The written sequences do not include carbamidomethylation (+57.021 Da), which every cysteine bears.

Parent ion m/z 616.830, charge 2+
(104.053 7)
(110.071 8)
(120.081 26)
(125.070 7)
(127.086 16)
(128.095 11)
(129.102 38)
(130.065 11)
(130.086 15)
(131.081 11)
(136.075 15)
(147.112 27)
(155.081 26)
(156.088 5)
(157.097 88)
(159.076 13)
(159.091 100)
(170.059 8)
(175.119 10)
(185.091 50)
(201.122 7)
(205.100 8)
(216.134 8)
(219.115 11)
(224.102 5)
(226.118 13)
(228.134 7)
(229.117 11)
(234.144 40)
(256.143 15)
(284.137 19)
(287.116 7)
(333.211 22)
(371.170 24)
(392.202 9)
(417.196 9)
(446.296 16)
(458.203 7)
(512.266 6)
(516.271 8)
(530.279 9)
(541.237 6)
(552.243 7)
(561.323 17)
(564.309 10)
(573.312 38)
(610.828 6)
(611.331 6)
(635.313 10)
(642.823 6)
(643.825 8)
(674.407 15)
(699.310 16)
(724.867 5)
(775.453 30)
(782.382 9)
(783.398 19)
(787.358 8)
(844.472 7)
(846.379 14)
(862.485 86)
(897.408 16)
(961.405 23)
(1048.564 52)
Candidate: SPWSTIDIVSK
P(correct): 0.99
Also possible: none close
Modifications: none | Chemical formula: C56H89N13O18 | Monoisotopic mass: 1231.6449 Da | Matched intensity: 66% | Backbone bonds with an ion: 10 of 10 | Measured neutral mass: 1231.645 Da
Annotation:
* 147.112 = y1
* 234.144 = y2
* 333.211 = y3
* 446.296 = y4
* 561.323 = y5
* 674.407 = y6
* 775.453 = y7
* 862.485 = y8
* 1048.564 = y9
* 573.312 = y10^2
* 185.091 = b2
* 371.170 = b3
* 458.203 = b4
* 787.358 = b7
* 129.102 = y1-H2O
* 130.086 = y1-NH3
* 216.134 = y2-H2O
* 844.472 = y8-H2O
* 516.271 = y9-NH3^2
* 564.309 = y10-H2O^2
* 541.237 = b5-H2O
* 157.097 = a2
* 201.122 = ID-CO internal
* 229.117 = ID internal
* 256.143 = PW-CO internal
* 284.137 = PW internal
* 417.196 = STID internal
* 159.091 = imm(W)

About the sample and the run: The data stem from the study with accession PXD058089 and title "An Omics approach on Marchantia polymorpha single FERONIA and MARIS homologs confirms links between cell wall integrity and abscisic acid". Biological source: Marchantia polymorpha. The sample: run type: fraction series; material: thallus with rhizoids; pooled conditions: Tak-1, Tak-2, Mpfer-1, Mpmri-1; extract: strong cation exchange fractionation; fraction: SCX fraction 8. Proteins were cut into peptides with trypsin. The measurements used Q Exactive Plus as the mass spectrometer and HCD for fragmentation.